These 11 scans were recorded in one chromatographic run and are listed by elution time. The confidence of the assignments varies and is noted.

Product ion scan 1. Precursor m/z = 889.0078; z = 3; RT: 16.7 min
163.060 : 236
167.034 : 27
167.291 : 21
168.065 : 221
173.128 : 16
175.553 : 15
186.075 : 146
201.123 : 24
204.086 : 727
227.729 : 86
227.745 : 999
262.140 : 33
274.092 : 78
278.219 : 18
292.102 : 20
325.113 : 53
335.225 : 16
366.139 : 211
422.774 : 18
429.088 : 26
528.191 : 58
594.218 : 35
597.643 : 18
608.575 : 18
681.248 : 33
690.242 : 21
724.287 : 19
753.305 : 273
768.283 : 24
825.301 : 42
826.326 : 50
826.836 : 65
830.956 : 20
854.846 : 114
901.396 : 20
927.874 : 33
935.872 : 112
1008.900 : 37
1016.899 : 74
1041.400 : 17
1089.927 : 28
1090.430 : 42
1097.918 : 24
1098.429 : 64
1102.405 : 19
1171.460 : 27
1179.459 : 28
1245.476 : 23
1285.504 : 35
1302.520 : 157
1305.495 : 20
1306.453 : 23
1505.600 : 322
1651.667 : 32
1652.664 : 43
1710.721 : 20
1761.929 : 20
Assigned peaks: 262.140 -> y(2) +DK, 594.218 -> y(5) +C(cam)GD, 681.248 -> y(6) +S, 768.283 -> y(7) +S, 825.301 -> y(8) +G, 1102.405 -> y(10) +YN, 201.123 -> b(2) +VT, 1041.400 -> b(10), 173.128 -> a(2), 168.065 -> HexNAc-2H2O, 186.075 -> HexNAc-H2O, 204.086 -> HexNAc, 366.139 -> HexHexNAc, 528.191 -> Hex2HexNAc, 753.305 -> Y1^2, 826.326 -> Y1+Fuc^2, 854.846 -> Y2^2, 927.874 -> Y2+Fuc^2, 935.872 -> Y3^2, 1016.899 -> Y4^2, 1097.918 -> Y5^2, 1302.520 -> Y0, 1505.600 -> Y1, 1651.667 -> Y1+Fuc, 1652.664 -> Y1+Fuc M+1
Proposed sequence: VTYNGSSC(cam)GDDK plus an N-glycan near 1362 Da; its composition is open, 90%

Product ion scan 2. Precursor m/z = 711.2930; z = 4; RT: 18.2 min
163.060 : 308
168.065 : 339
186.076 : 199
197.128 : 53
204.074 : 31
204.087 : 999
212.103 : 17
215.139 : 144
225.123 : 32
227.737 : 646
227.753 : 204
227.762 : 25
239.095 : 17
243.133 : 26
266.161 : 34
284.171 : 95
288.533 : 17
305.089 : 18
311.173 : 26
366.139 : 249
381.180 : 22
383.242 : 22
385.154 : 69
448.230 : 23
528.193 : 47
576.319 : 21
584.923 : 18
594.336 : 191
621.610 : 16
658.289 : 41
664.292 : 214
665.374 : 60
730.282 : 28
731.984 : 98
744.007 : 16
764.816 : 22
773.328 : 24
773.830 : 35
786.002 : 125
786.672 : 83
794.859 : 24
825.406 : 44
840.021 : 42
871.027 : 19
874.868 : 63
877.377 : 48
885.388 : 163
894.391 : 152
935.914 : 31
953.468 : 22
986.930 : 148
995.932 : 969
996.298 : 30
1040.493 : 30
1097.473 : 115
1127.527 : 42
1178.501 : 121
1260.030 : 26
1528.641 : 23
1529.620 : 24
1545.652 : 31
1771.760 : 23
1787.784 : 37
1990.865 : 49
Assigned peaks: 284.171 -> y(2) +HK, 383.242 -> y(3) +V, 594.336 -> y(5) +PN, 665.374 -> y(6) +A, 825.406 -> y(7) +C(cam), 953.468 -> y(8) +Q, 1040.493 -> y(9) +S, 1127.527 -> y(10) +S, 1545.652 -> y(14), 773.328 -> y(14)^2, 243.133 -> b(2) +EI, 266.161 -> y(2)-H2O, 764.816 -> y(14)-NH3^2, 225.123 -> b(2)-H2O, 385.154 -> b(3)-H2O, 730.282 -> b(7)-H2O, 215.139 -> a(2), 168.065 -> HexNAc-2H2O, 186.076 -> HexNAc-H2O, 204.087 -> HexNAc, 366.139 -> HexHexNAc, 528.193 -> Hex2HexNAc, 664.292 -> Y1^3, 731.984 -> Y2^3, 786.002 -> Y3^3, 840.021 -> Y4^3, 894.391 -> Y0^2, 995.932 -> Y1^2, 1097.473 -> Y2^2, 1178.501 -> Y3^2, 1787.784 -> Y0, 1990.865 -> Y1, 212.103 -> int PN, 305.089 -> int C(cam)SG, 311.173 -> int PNV, 448.230 -> int PNVH, 773.830 -> y(14)^2 M+1
Proposed sequence: EIC(cam)SGN(HexNAc2Hex4)SSQC(cam)APNVHK, 90%

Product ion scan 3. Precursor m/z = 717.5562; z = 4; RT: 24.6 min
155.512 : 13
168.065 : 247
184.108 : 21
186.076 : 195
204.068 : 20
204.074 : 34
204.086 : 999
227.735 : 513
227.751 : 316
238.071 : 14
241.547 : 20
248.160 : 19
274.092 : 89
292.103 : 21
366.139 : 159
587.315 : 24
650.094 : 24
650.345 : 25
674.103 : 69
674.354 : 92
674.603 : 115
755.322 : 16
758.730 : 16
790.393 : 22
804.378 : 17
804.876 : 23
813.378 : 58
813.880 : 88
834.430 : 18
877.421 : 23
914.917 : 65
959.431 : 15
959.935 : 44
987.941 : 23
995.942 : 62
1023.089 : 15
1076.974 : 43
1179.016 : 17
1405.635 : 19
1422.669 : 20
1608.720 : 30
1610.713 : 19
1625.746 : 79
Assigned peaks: 248.160 -> y(2) +TK, 587.315 -> y(5) +PNQ, 674.354 -> y(6) +S, 804.378 -> y(7)-NH3, 168.065 -> HexNAc-2H2O, 186.076 -> HexNAc-H2O, 204.086 -> HexNAc, 366.139 -> HexHexNAc, 813.378 -> Y1^2, 914.917 -> Y2^2, 987.941 -> Y2+Fuc^2, 995.942 -> Y3^2, 1076.974 -> Y4^2, 1422.669 -> Y0, 1625.746 -> Y1, 813.880 -> Y1^2 M+1
Proposed sequence: QMVENFSPNQTK with an N-glycan of about 1445 Da, composition not settled, 90%

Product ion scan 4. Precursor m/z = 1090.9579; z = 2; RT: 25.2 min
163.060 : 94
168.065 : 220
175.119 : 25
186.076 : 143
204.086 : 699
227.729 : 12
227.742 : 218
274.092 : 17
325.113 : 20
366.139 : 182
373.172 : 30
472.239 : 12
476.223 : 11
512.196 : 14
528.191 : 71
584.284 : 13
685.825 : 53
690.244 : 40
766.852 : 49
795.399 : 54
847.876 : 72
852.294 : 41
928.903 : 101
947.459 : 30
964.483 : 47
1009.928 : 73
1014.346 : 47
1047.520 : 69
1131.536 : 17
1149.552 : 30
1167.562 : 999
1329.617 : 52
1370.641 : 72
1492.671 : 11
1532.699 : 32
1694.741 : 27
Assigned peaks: 175.119 -> y(1) +R, 373.172 -> b(4), 472.239 -> b(5) +V, 476.223 -> y(4)-NH3, 168.065 -> HexNAc-2H2O, 186.076 -> HexNAc-H2O, 204.086 -> HexNAc, 366.139 -> HexHexNAc, 528.191 -> Hex2HexNAc, 584.284 -> Y1^2, 685.825 -> Y2^2, 766.852 -> Y3^2, 847.876 -> Y4^2, 928.903 -> Y5^2, 964.483 -> Y0, 1167.562 -> Y1, 1370.641 -> Y2, 1532.699 -> Y3, 1694.741 -> Y4
Proposed sequence: ASVDVFGNR, glycosylated (about 1216 Da of glycan, composition uncertain), 90%

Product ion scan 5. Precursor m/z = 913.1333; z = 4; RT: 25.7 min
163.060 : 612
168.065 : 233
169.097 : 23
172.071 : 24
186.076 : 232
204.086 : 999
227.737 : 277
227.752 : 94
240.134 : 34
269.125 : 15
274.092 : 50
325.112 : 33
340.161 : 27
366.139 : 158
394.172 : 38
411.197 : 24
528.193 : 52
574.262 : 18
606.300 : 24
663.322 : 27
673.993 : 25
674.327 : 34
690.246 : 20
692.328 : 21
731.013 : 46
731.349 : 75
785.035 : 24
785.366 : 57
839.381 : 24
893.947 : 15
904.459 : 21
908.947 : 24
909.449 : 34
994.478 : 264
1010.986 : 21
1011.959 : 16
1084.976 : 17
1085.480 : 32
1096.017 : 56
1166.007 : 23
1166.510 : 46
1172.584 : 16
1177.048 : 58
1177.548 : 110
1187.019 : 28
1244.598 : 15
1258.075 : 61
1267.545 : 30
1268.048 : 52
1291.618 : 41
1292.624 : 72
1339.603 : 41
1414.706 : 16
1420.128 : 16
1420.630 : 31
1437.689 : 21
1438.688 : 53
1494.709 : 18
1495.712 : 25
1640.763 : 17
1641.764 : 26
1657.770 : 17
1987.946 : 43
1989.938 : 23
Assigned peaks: 172.071 -> b(2) +GN, 269.125 -> b(3) +P, 340.161 -> b(4) +A, 411.197 -> b(5) +A, 574.262 -> b(6) +Y, 394.172 -> b(5)-NH3, 168.065 -> HexNAc-2H2O, 186.076 -> HexNAc-H2O, 204.086 -> HexNAc, 366.139 -> HexHexNAc, 528.193 -> Hex2HexNAc, 663.322 -> Y1^3, 731.013 -> Y2^3, 785.035 -> Y3^3, 994.478 -> Y1^2, 1096.017 -> Y2^2, 1177.048 -> Y3^2, 1258.075 -> Y4^2, 1987.946 -> Y1, 169.097 -> int PA, 240.134 -> int PAA, 731.349 -> Y2^3 M+1, 785.366 -> Y3^3 M+1, 1177.548 -> Y3^2 M+1
Proposed sequence: GNPAAYGITVTNHPMNK plus an N-glycan near 1865 Da; its composition is open, 90%

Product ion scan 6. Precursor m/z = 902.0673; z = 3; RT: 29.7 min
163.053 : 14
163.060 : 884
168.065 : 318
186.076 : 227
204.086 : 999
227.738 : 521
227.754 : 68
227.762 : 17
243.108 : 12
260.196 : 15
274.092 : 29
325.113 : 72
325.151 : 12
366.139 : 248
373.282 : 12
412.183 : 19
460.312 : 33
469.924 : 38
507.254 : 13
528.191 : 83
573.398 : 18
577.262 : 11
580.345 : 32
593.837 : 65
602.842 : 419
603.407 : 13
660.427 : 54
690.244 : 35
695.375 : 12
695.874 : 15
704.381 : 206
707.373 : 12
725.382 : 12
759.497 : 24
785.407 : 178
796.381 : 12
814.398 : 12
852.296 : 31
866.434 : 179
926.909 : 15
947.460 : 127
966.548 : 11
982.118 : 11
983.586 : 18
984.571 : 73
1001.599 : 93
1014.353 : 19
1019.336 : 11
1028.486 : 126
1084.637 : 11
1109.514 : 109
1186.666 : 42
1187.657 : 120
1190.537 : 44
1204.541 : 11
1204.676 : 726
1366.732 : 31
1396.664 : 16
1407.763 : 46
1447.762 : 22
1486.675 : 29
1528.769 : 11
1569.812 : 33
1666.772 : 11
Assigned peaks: 260.196 -> y(2) +LK, 373.282 -> y(3) +I, 460.312 -> y(4) +S, 573.398 -> y(5) +L, 660.427 -> y(6) +S, 759.497 -> y(7) +V, 243.108 -> b(2) +QN, 325.151 -> b(3)-NH3, 412.183 -> b(4)-NH3, 725.382 -> b(7)-NH3, 168.065 -> HexNAc-2H2O, 186.076 -> HexNAc-H2O, 204.086 -> HexNAc, 366.139 -> HexHexNAc, 469.924 -> Y2^3, 528.191 -> Hex2HexNAc, 602.842 -> Y1^2, 704.381 -> Y2^2, 785.407 -> Y3^2, 866.434 -> Y4^2, 947.460 -> Y5^2, 1001.599 -> Y0, 1204.676 -> Y1, 1407.763 -> Y2, 1569.812 -> Y3
Proposed sequence: QN(HexNAc2Hex8)VSLSILK, 90%

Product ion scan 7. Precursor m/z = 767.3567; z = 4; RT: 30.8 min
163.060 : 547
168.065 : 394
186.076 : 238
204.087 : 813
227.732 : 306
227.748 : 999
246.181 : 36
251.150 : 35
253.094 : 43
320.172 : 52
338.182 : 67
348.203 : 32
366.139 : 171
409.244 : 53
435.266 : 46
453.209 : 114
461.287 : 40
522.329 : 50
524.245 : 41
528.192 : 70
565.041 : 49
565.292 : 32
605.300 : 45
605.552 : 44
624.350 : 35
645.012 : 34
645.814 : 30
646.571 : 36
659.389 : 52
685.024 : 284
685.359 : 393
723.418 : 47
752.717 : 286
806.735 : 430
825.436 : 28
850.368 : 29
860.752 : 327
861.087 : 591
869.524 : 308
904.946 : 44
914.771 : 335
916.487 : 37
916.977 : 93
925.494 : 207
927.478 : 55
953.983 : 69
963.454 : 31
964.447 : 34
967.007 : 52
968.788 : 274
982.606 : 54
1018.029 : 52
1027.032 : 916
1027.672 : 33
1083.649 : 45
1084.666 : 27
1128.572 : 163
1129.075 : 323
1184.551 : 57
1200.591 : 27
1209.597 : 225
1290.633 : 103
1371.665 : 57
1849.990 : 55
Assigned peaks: 246.181 -> y(2) +VK, 409.244 -> y(3) +Y, 522.329 -> y(4) +L, 659.389 -> y(5) +H, 869.524 -> y(7) +PL, 435.266 -> y(7)^2, 982.606 -> y(8) +L, 1083.649 -> y(9) +T, 825.436 -> y(14)^2, 338.182 -> b(3) +LSH, 453.209 -> b(4) +D, 524.245 -> b(5) +A, 320.172 -> b(3)-H2O, 850.368 -> b(8)-H2O, 963.454 -> b(9)-H2O, 168.065 -> HexNAc-2H2O, 186.076 -> HexNAc-H2O, 204.087 -> HexNAc, 366.139 -> HexHexNAc, 528.192 -> Hex2HexNAc, 605.300 -> Y3^4, 645.814 -> Y4^4, 685.024 -> Y1^3, 752.717 -> Y2^3, 806.735 -> Y3^3, 860.752 -> Y4^3, 914.771 -> Y5^3, 925.494 -> Y0^2, 1027.032 -> Y1^2, 1128.572 -> Y2^2, 1209.597 -> Y3^2, 1290.633 -> Y4^2, 1849.990 -> Y0, 251.150 -> int LH, 253.094 -> int HD, 348.203 -> int PLH, 461.287 -> int LPLH, 624.350 -> int PLHLY, 723.418 -> int PLHLYV, 605.552 -> Y3^4 M+1, 685.359 -> Y1^3 M+1, 861.087 -> Y4^3 M+1, 1129.075 -> Y2^2 M+1
Proposed sequence: LSHDAN(HexNAc2Hex5)ETLPLHLYVK, 90%

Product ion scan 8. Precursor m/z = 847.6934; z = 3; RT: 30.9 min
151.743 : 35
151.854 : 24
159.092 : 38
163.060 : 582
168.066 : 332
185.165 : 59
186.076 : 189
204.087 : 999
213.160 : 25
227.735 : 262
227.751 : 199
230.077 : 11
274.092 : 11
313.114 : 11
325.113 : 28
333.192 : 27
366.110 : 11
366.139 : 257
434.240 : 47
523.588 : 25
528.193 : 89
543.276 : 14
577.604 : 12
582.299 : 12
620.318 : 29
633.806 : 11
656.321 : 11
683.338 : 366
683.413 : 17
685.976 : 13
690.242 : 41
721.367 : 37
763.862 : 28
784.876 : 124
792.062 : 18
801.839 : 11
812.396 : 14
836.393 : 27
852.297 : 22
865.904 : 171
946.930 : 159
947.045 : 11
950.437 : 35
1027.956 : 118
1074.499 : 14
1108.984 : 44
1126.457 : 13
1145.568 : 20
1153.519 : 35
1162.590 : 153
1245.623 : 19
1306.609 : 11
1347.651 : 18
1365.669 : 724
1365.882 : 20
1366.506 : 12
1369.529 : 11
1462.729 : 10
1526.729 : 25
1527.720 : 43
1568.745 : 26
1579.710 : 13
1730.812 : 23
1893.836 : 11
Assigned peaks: 333.192 -> y(2) +WK, 434.240 -> y(3) +T, 620.318 -> y(4) +W, 721.367 -> y(5) +T, 836.393 -> y(6) +D, 950.437 -> y(7) +N, 213.160 -> b(2) +VI, 543.276 -> b(5) +NDT, 812.396 -> b(7)-H2O, 185.165 -> a(2), 168.066 -> HexNAc-2H2O, 186.076 -> HexNAc-H2O, 204.087 -> HexNAc, 366.139 -> HexHexNAc, 523.588 -> Y2^3, 528.193 -> Hex2HexNAc, 577.604 -> Y3^3, 683.338 -> Y1^2, 784.876 -> Y2^2, 865.904 -> Y3^2, 946.930 -> Y4^2, 1027.956 -> Y5^2, 1162.590 -> Y0, 1365.669 -> Y1, 1568.745 -> Y2, 1730.812 -> Y3, 230.077 -> int ND, 159.092 -> immonium W
Proposed sequence: VIN(HexNAc2Hex6)DTWTWK, 90%

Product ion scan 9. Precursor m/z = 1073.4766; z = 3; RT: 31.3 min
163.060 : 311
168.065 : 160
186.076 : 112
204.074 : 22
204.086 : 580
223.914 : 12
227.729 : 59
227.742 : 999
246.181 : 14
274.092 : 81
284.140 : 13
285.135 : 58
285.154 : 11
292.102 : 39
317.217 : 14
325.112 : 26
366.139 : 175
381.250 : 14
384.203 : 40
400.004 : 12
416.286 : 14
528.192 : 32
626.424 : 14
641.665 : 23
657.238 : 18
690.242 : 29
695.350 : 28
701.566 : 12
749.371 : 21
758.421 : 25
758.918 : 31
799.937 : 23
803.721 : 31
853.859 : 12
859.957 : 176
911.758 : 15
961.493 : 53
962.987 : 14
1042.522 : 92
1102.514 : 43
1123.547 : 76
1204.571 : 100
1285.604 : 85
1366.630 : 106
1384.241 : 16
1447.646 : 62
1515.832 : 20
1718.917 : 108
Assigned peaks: 246.181 -> y(2) +VK, 317.217 -> y(3) +A, 416.286 -> y(4) +V, 626.424 -> y(6) +PL, 285.135 -> b(2) +FH, 384.203 -> b(3) +V, 168.065 -> HexNAc-2H2O, 186.076 -> HexNAc-H2O, 204.086 -> HexNAc, 366.139 -> HexHexNAc, 528.192 -> Hex2HexNAc, 695.350 -> Y3^3, 749.371 -> Y4^3, 758.421 -> Y0^2, 859.957 -> Y1^2, 961.493 -> Y2^2, 1042.522 -> Y3^2, 1123.547 -> Y4^2, 1204.571 -> Y5^2, 1515.832 -> Y0, 1718.917 -> Y1, 381.250 -> int PLVA, 758.918 -> Y0^2 M+1
Proposed sequence: FHVNYTQPLVAVK, glycosylated (about 1703 Da of glycan, composition uncertain), 90%

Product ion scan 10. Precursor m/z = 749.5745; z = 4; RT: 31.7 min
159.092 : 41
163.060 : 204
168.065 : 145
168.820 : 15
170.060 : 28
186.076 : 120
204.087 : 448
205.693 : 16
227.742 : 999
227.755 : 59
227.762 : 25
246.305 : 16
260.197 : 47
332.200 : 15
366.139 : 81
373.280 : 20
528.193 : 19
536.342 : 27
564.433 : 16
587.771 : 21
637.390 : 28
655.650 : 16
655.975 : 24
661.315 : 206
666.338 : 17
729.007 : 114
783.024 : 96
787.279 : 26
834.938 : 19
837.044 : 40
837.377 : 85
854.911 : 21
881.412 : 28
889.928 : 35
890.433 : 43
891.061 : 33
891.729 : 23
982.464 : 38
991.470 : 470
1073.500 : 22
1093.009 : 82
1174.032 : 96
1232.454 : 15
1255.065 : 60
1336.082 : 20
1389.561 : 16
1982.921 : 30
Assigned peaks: 260.197 -> y(2) +LK, 373.280 -> y(3) +L, 536.342 -> y(4) +Y, 637.390 -> y(5) +T, 787.279 -> b(6), 168.065 -> HexNAc-2H2O, 186.076 -> HexNAc-H2O, 204.087 -> HexNAc, 366.139 -> HexHexNAc, 528.193 -> Hex2HexNAc, 661.315 -> Y1^3, 729.007 -> Y2^3, 783.024 -> Y3^3, 837.044 -> Y4^3, 889.928 -> Y0^2, 891.061 -> Y5^3, 991.470 -> Y1^2, 1093.009 -> Y2^2, 1174.032 -> Y3^2, 1255.065 -> Y4^2, 1336.082 -> Y5^2, 159.092 -> immonium W, 837.377 -> Y4^3 M+1, 890.433 -> Y0^2 M+1
Proposed sequence: WSC(cam)DHTQN(HexNAc2Hex5)ITYLLK, 90%

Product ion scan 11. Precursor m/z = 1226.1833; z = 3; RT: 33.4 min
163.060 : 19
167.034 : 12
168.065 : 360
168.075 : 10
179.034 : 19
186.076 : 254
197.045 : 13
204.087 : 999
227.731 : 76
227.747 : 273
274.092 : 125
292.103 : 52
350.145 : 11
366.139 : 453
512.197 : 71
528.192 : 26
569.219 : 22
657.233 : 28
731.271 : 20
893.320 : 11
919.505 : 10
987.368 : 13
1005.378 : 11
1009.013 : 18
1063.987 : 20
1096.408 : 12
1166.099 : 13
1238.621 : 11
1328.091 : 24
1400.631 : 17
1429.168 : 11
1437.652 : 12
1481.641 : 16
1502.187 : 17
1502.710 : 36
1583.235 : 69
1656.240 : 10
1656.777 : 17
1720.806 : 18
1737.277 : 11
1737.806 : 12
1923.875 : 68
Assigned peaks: none made
Proposed sequence: not identified

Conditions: Proteins were digested with trypsin. Note that fragmentation was by HCD.